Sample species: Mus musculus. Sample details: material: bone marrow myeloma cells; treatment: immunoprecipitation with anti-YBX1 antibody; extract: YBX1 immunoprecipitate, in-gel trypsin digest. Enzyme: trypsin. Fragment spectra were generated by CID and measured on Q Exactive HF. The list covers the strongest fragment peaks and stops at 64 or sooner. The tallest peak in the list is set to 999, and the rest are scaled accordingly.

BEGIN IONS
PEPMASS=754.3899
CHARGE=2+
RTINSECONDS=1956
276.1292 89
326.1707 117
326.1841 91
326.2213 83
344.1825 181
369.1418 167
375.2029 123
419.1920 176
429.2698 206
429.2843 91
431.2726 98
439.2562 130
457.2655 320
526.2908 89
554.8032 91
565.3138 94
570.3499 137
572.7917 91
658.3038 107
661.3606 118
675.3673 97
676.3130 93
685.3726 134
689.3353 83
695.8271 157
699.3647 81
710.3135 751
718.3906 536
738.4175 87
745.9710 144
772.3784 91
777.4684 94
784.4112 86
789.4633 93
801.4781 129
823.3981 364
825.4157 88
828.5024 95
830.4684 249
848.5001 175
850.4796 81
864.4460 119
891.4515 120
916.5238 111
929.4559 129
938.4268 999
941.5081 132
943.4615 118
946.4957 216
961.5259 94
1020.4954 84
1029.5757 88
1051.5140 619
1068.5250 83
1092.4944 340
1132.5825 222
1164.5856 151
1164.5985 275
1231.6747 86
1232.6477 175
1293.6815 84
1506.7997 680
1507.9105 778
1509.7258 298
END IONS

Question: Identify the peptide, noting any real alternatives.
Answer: LTELLDLYQEDR - 99%

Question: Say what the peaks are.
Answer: y3 at 419.1920, y5 at 710.3135, y6 at 823.3981, y7 at 938.4268, y8 at 1051.5140, y9 at 1164.5856, b3 at 344.1825, b4 at 457.2655, b5 at 570.3499, b6 at 685.3726, b8 at 961.5259, y11-NH3²⁺ at 689.3353, b3-H2O at 326.1707, b4-H2O at 439.2562, a4 at 429.2698

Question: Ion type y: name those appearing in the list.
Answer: y3, y5, y6, y7, y8 and y9.